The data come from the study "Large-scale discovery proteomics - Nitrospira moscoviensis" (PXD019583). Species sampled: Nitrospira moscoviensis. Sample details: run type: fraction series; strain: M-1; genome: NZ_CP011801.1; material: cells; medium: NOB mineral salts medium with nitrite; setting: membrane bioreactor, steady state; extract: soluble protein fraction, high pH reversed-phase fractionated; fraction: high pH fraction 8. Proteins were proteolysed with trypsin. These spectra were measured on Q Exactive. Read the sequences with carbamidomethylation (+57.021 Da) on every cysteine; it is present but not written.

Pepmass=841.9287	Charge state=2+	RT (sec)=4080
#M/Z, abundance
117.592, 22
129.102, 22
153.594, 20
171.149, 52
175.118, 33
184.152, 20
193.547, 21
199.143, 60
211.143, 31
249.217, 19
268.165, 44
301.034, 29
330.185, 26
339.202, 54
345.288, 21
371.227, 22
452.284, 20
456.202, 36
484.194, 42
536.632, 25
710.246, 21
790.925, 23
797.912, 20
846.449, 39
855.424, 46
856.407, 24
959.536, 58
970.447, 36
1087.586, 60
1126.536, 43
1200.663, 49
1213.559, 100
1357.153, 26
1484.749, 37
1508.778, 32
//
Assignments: 175.118 y1 +R; 855.424 y7; 970.447 y8 +D; 1126.536 y10 +GV; 1213.559 y11 +S; 1484.749 y14 +SAI; 199.143 b2 +VV; 1508.778 b15; 268.165 b3-H2O; 339.202 b4-H2O; 452.284 b5-H2O; 171.149 a2; 371.227 internal VSAI
Rank 1: VVSAISGVDYLESTSR (strong)
Modified residues: none
Formula: C72H119N19O27
Calculated monoisotopic mass: 1681.8523 Da
Share of listed intensity explained: 47%
Protein: Multidrug efflux system protein (NITMOv2_0022, A0A0K2G680)
Organism: Nitrospira moscoviensis
Neutral mass: 1681.843 Da